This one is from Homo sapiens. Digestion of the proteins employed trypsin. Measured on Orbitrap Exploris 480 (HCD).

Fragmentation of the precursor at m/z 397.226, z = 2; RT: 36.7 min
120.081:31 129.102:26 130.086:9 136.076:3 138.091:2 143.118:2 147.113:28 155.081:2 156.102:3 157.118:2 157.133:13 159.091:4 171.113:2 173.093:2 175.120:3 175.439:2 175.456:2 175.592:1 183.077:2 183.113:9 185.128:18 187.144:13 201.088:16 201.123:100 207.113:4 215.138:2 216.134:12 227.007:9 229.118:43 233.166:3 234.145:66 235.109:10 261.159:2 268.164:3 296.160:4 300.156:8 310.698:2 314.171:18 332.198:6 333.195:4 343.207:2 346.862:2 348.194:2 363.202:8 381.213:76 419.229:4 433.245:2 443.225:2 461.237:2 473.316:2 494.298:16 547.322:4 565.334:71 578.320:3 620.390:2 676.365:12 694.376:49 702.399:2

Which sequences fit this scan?
VEAIFSK (0.99)

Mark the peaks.
* 147.11 = y1
* 234.15 = y2
* 381.21 = y3
* 494.30 = y4
* 565.33 = y5
* 694.38 = y6
* 229.12 = b2
* 300.16 = b3
* 129.10 = y1-H2O
* 130.09 = y1-NH3
* 216.13 = y2-H2O
* 363.20 = y3-H2O
* 547.32 = y5-H2O
* 676.37 = y6-H2O
* 201.12 = a2
* 157.13 = int AI-CO
* 173.09 = int EA-CO
* 183.08 = int EA-H2O
* 185.13 = int AI
* 201.09 = int EA
* 207.11 = int FS-CO
* 233.17 = int IF-CO
* 235.11 = int FS
* 261.16 = int IF
* 296.16 = int EAI-H2O
* 314.17 = int EAI
* 332.20 = int AIF
* 348.19 = int IFS
* 419.23 = int AIFS
* 461.24 = int EAIF
* 120.08 = immonium F

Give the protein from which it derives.
Heterogeneous nuclear ribonucleoprotein C-like 1 (HNRNPCL1, O60812), residues 33 to 39 (not unique: other genes encoding it, 3).

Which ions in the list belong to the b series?
b2 and b3.

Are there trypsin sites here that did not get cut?
None were missed.

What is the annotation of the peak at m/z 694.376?
m/z: 694.376 | Ion: y6 | Description: the last 6 residues (EAIFSK), charge 1+